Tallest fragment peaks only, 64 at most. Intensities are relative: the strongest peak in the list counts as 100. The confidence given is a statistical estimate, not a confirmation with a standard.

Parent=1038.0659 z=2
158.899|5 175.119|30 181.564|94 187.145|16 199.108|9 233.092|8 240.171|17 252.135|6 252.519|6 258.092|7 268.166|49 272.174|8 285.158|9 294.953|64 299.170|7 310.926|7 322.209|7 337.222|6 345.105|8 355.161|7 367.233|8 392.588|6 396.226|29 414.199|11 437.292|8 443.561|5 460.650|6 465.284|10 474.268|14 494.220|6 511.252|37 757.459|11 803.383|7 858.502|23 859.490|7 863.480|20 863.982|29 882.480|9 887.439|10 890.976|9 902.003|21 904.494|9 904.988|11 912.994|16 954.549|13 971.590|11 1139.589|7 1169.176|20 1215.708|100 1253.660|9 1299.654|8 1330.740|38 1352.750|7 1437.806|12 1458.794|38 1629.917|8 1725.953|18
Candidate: YSVPK[Acetyl]QDPFLTK[Acetyl]LALDR
Assignment confidence: 90%
Elemental formula: C96H151N23O28; Calculated mass: 2074.1099 Da; Error: +3.5 ppm; Cleavages seen: 9 of 16; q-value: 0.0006; Species: Saccharomyces cerevisiae; Measured neutral mass: 2074.117 Da; Stretches of unproven order: Y1-V3, P4-K5, P8-F9, K12-L13, A14-D16
Interpreted peaks: y10 at 1215.708 | y12 at 1458.794 | y11 at 1330.740 | int. PK[Acetyl]QD at 511.252 | y1 at 175.119 | y14 2+ isotope at 863.982 | int. PK[Acetyl]Q at 396.226 | y7 at 858.502 | y14 2+ at 863.480 | y14 at 1725.953 | y4 at 474.268 | int. K[Acetyl]QD at 414.199 | y6 at 757.459 | y15-NH3 2+ isotope at 904.988 | y8 at 971.590 | y15-NH3 2+ at 904.494 | b2-H2O at 233.092 | int. VPK[Acetyl] at 367.233

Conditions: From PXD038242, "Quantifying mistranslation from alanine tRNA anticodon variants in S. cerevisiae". Species sampled: Saccharomyces cerevisiae. The study measures how much alanine is wrongly incorporated into yeast proteins when cells express one of 57 alanine tRNAs with altered anticodons. Each strain carries a single-copy plasmid with one tRNA variant under doxycycline induction, and the proteome is analysed by LC-MS/MS to detect substitutions of the codon-specified amino acid by alanine. Sample conditions: material: cells; medium: medium lacking leucine and uracil. Enzymatic digestion was performed using trypsin. The measurements used Orbitrap Eclipse as the mass spectrometer and HCD for fragmentation.